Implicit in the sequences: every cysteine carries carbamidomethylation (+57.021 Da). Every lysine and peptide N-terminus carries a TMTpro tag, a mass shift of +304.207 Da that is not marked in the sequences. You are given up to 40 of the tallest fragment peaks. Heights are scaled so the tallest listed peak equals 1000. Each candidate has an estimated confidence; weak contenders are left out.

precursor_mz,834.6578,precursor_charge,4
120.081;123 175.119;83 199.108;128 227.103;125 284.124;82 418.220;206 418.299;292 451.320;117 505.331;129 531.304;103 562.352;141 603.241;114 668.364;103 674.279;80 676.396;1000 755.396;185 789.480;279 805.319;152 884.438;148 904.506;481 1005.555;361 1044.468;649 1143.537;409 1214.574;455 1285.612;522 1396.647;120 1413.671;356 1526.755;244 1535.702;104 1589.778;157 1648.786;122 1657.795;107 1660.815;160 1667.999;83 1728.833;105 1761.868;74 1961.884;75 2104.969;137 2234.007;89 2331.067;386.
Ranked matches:
1. ISGNIDTPEGGFDAMLQAAVCESHIGWR - near certain, 99%
Modified residues: only the fixed ones; Elemental formula: C138[13C]7H224N38[15N]2O46S2; Source protein: Integrin beta (Itgb8, A0ABK0L719); Protein's organism: Rattus norvegicus; Stretches of unproven order: G10-D13, G26-W27
Peaks accounted for:
- 175.119: y1
- 418.220: y3
- 531.304: y4
- 668.364: y5
- 755.396: y6
- 884.438: y7
- 1044.468: y8
- 1143.537: y9
- 1214.574: y10
- 1285.612: y11
- 1413.671: y12
- 1526.755: y13
- 1657.795: y14
- 1728.833: y15
- 2104.969: y19
- 2234.007: y20
- 2331.067: y21
- 418.299: b1
- 505.331: b2
- 562.352: b3
- 676.396: b4
- 789.480: b5
- 904.506: b6
- 1005.555: b7
- 1396.647: y12-17
- 1589.778: b13-18
- 1660.815: b14-18
- 199.108: int. TP
- 227.103: int. PE
- 284.124: int. PEG
- 603.241: int. PEGGFD
- 120.081: Imm-F

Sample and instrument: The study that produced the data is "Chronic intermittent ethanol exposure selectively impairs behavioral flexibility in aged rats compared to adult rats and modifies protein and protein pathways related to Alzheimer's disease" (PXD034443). The sample is from Rattus norvegicus. Experimental condition: material: hippocampus; time: young adult (8 weeks old at start); tmt mix: ethanol gavage and water gavage rats; fraction: 1. Protease used: trypsin. MS instrument: Q Exactive HF.